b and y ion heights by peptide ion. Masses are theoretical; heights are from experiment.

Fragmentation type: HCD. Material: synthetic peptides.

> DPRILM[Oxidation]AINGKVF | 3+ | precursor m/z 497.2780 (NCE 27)
'926.513' '3.29' (b_8)
'895.471' '2.70' (y_8)
'813.429' '58.01' (b_7)
'748.435' '14.71' (y_7)
'742.392' '17.38' (b_6)
'677.398' '13.65' (y_6)
'662.874' '6.96' (b_12 2+)
'639.374' '2.07' (y_11 2+)
'613.340' '2.00' (b_11 2+)
'595.356' '22.03' (b_5)
'564.314' '88.23' (y_5)
'549.292' '1.53' (b_10 2+)
'482.272' '13.38' (b_4)
'463.760' '3.25' (b_8 2+)
'450.271' '21.09' (y_4)
'448.239' '4.11' (y_8 2+)
'407.218' '48.78' (b_7 2+)
'371.699' '100.00' (b_6 2+)
'369.188' '2.19' (b_3)
'339.203' '5.88' (y_6 2+)
'298.182' '7.08' (b_5 2+)
'282.661' '2.20' (y_5 2+)
'265.155' '5.55' (y_2)
'197.128' '0.99' (y_3 2+)
'166.086' '41.87' (y_1)

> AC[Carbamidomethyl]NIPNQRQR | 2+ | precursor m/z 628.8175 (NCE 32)
'1082.516' '15.47' (b_9)
'954.457' '9.58' (b_8)
'798.433' '51.90' (y_6)
'593.299' '13.88' (y_9 2+)
'513.284' '14.84' (y_8 2+)
'459.202' '17.11' (b_4)
'399.720' '38.70' (y_6 2+)
'346.118' '100.00' (b_3)
'303.178' '13.06' (y_2)
'232.075' '67.24' (b_2)
'175.119' '34.28' (y_1)

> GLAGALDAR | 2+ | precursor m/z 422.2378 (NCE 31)
'673.363' '100.00' (y_7)
'602.326' '64.70' (y_6)
'545.304' '16.87' (y_5)
'474.267' '22.07' (y_4)
'370.208' '3.47' (b_5)
'361.183' '10.92' (y_3)
'337.185' '6.49' (y_7 2+)
'299.171' '3.95' (b_4)
'246.156' '40.97' (y_2)
'242.150' '13.15' (b_3)
'175.119' '12.79' (y_1)
'171.113' '49.10' (b_2)

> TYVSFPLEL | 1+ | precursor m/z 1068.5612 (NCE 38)
'618.350' '1.46' (y_5)
'471.281' '26.51' (y_4)
'451.219' '5.58' (b_4)
'374.229' '6.88' (y_3)
'364.187' '12.16' (b_3)
'265.118' '100.00' (b_2)
'261.145' '10.83' (y_2)
'132.102' '4.55' (y_1)

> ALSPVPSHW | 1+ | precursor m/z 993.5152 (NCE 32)
'809.394' '8.04' (y_7)
'789.425' '8.28' (b_8)
'722.362' '19.34' (y_6)
'652.366' '1.35' (b_7)
'625.309' '3.00' (y_5)
'526.241' '100.00' (y_4)
'468.282' '4.46' (b_5)
'429.188' '9.89' (y_3)
'369.213' '4.24' (b_4)
'342.156' '42.70' (y_2)
'272.160' '5.74' (b_3)
'205.097' '1.38' (y_1)
'185.128' '2.38' (b_2)

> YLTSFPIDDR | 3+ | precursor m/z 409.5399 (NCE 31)
'615.310' '49.37' (y_5)
'612.303' '18.65' (b_5)
'518.257' '52.54' (y_4)
'465.234' '4.18' (b_4)
'405.173' '89.94' (y_3)
'308.158' '40.82' (y_5 2+)
'290.146' '100.00' (y_2)
'277.155' '9.46' (b_2)
'175.119' '80.57' (y_1)

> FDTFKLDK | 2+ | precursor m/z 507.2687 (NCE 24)
'867.425' '38.94' (b_7)
'866.462' '45.39' (y_7)
'751.435' '100.00' (y_6)
'650.387' '30.37' (y_5)
'639.314' '4.35' (b_5)
'511.219' '3.02' (b_4)
'503.319' '20.34' (y_4)
'433.735' '36.79' (y_7 2+)
'376.221' '62.30' (y_6 2+)
'375.224' '14.25' (y_3)
'364.150' '16.09' (b_3)
'263.103' '76.17' (b_2)
'262.140' '15.88' (y_2)
'147.113' '37.33' (y_1)

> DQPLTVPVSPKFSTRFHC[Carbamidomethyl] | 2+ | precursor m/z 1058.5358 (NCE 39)
'1561.794' '8.22' (y_13)
'1462.726' '100.00' (y_12)
'1365.673' '8.23' (y_11)
'1266.605' '14.50' (y_10)
'1179.573' '21.59' (y_9)
'1082.520' '4.29' (y_8)
'954.425' '12.27' (y_7)
'807.357' '6.86' (y_6)
'731.867' '4.01' (y_12 2+)
'720.325' '3.89' (y_5)
'633.806' '3.96' (y_10 2+)
'590.290' '3.71' (y_9 2+)
'341.146' '15.41' (b_3)
'316.107' '9.93' (y_2)
'244.093' '75.49' (b_2)
'179.048' '14.49' (y_1)

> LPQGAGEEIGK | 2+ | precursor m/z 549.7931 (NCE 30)
'985.495' '4.31' (y_10)
'888.442' '9.56' (y_9)
'760.384' '20.75' (y_8)
'703.362' '4.75' (y_7)
'632.325' '7.98' (y_6)
'493.251' '100.00' (y_10 2+)
'444.725' '6.76' (y_9 2+)
'317.218' '4.79' (y_3)
'211.144' '8.29' (b_2)
'204.134' '10.19' (y_2)
'147.113' '18.99' (y_1)

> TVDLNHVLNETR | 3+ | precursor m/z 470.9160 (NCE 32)
'982.506' '4.23' (y_8)
'868.464' '10.86' (y_7)
'731.405' '25.81' (y_6)
'655.347' '13.43' (y_11 2+)
'632.336' '41.11' (y_5)
'605.812' '100.00' (y_10 2+)
'548.299' '9.96' (y_9 2+)
'519.252' '12.65' (y_4)
'491.757' '17.70' (y_8 2+)
'434.735' '23.08' (y_7 2+)
'405.209' '9.52' (y_3)
'340.672' '1.30' (b_6 2+)
'316.150' '3.38' (b_3)
'276.167' '20.74' (y_2)
'201.123' '32.69' (b_2)
'175.119' '11.65' (y_1)

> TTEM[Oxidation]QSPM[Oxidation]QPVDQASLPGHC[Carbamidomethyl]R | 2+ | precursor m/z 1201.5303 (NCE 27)
'1776.778' '8.59' (b_16)
'1708.789' '16.72' (y_15)
'1576.662' '5.76' (b_14)
'1377.566' '7.17' (b_12)
'1336.643' '33.79' (y_12)
'1140.521' '9.70' (y_10)
'1066.418' '10.06' (b_9)
'1025.495' '26.34' (y_9)
'898.414' '11.13' (y_16 2+)
'897.436' '6.55' (y_8)
'854.898' '15.59' (y_15 2+)
'826.399' '11.94' (y_7)
'739.367' '10.47' (y_6)
'694.271' '5.02' (b_6)
'626.283' '100.00' (y_5)
'529.230' '5.55' (y_4)
'335.150' '9.20' (y_2)

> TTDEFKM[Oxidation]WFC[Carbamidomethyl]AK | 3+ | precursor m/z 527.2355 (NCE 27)
'1133.527' '1.47' (y_8)
'986.459' '2.59' (y_7)
'869.371' '0.42' (b_7)
'858.364' '9.39' (y_6)
'739.826' '38.50' (y_11 2+)
'722.336' '1.28' (b_6)
'711.328' '11.58' (y_5)
'689.302' '100.00' (y_10 2+)
'681.778' '0.55' (b_10 2+)
'631.788' '12.43' (y_9 2+)
'594.241' '0.47' (b_5)
'567.267' '19.08' (y_8 2+)
'525.249' '10.91' (y_4)
'493.733' '5.21' (y_7 2+)
'447.172' '0.53' (b_4)
'429.685' '1.93' (y_6 2+)
'378.181' '8.07' (y_3)
'318.130' '2.02' (b_3)
'218.150' '3.78' (y_2)
'203.103' '19.93' (b_2)
'147.113' '4.82' (y_1)

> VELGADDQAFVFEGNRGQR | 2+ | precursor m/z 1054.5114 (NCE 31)
'1062.544' '3.80' (y_9)
'1046.479' '25.37' (b_10)
'963.476' '3.49' (y_8)
'940.456' '31.49' (y_17 2+)
'883.914' '3.96' (y_16 2+)
'762.371' '55.96' (y_13 2+)
'704.858' '100.00' (y_12 2+)
'700.315' '3.07' (b_7)
'687.365' '9.48' (y_6)
'640.828' '3.97' (y_11 2+)
'360.199' '3.87' (y_3)
'229.118' '6.66' (b_2)
'175.119' '9.41' (y_1)

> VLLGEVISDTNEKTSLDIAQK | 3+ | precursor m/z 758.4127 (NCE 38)
'1549.770' '11.93' (y_14)
'1347.711' '5.98' (y_12)
'1246.664' '5.39' (y_11)
'1003.578' '8.72' (y_9)
'875.483' '21.14' (y_8)
'831.931' '5.05' (y_15 2+)
'774.436' '23.63' (y_7)
'687.404' '6.74' (y_6)
'674.359' '5.62' (y_12 2+)
'574.320' '14.11' (y_5)
'512.308' '7.66' (b_5)
'459.293' '19.48' (y_4)
'346.208' '25.98' (y_3)
'275.171' '16.31' (y_2)
'213.160' '100.00' (b_2)
'147.113' '34.45' (y_1)